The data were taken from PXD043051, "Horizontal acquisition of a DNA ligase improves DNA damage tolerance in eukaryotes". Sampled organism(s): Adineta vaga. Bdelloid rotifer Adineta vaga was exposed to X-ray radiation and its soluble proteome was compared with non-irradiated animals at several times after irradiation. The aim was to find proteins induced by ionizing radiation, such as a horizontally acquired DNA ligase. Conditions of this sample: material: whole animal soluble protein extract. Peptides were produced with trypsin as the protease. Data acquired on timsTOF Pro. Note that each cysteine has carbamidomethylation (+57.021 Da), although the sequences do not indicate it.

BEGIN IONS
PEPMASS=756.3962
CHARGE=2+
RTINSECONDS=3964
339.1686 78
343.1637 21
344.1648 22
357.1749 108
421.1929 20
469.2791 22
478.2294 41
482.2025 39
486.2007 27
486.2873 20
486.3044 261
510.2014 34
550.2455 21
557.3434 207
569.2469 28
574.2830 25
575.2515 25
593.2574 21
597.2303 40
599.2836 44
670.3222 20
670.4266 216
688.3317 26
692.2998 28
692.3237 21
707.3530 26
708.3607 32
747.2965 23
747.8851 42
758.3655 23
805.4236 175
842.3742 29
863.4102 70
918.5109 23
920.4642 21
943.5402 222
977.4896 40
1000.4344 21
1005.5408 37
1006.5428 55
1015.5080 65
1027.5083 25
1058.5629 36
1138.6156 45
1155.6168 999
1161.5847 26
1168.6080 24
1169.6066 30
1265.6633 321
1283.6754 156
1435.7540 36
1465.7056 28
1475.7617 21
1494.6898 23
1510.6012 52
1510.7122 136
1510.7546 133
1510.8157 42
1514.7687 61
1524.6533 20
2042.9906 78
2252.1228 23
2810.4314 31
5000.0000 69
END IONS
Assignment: EVQPDWSLAPTLR
Chance of being right: 99%
Modified residues: none
Calculated mass: 1510.7780 Da
Error: -0.1 ppm
Share of listed intensity explained: 59%
Bonds covered: 7 of 12
Order taken from the database: E1-V2, W6-S7, P10-R13
Annotation:
486.3044	y4
557.3434	y5
670.4266	y6
943.5402	y8
1058.5629	y9
1155.6168	y10
1283.6754	y11
357.1749	b3
842.3742	b7
469.2791	y4-NH3
1265.6633	y11-H2O
339.1686	b3-H2O
747.8851	parent-NH3++
486.2007	internal PDWS
599.2836	internal PDWSL
670.3222	internal PDWSLA